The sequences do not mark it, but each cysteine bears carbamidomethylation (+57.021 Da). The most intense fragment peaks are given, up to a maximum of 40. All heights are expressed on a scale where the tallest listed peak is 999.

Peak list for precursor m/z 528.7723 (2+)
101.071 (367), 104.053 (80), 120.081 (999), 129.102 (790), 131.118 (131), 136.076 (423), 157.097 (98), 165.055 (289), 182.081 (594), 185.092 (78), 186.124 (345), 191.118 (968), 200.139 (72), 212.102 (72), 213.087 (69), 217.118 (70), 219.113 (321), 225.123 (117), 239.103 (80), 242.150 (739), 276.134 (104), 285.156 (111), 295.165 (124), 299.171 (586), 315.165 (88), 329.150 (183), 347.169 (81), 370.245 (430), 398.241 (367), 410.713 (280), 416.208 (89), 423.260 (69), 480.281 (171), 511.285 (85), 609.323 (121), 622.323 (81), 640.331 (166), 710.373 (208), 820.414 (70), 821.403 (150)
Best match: AFQTEGKLY
Assignment confidence: almost certain, 99%
Modifications: none
Theoretical neutral mass: 1055.5288 Da
Mass error: +1.2 ppm
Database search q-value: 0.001
Measured neutral mass: 1055.530 Da
Marked peaks: F immonium at 120.081 | a2 at 191.118 | y1 at 182.081 | Y immonium at 136.076 | Q immonium at 101.071 | int(GK) at 186.124 | b2 at 219.113 | y7-H2O²⁺ at 410.713 | y6 at 710.373 | y4 at 480.281 | y7-NH3 at 821.403 | y2 at 295.165 | y5 at 609.323 | int(FQ) at 276.134 | int(EGK) at 315.165 | b3 at 347.169 | y7-H2O at 820.414 | y3 at 423.260

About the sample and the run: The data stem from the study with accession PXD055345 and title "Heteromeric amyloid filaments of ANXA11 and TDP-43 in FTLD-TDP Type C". Biological source: Homo sapiens. Recorded for this sample: material: prefrontal cortex, sarkosyl-insoluble filament extract; clinical group: FTLD-TDP type C; extract: sarkosyl-insoluble, chymotrypsin digest; fraction: 2. Protein digestion was performed with chymotrypsin. Fragmentation by HCD; spectra measured on Q Exactive Plus.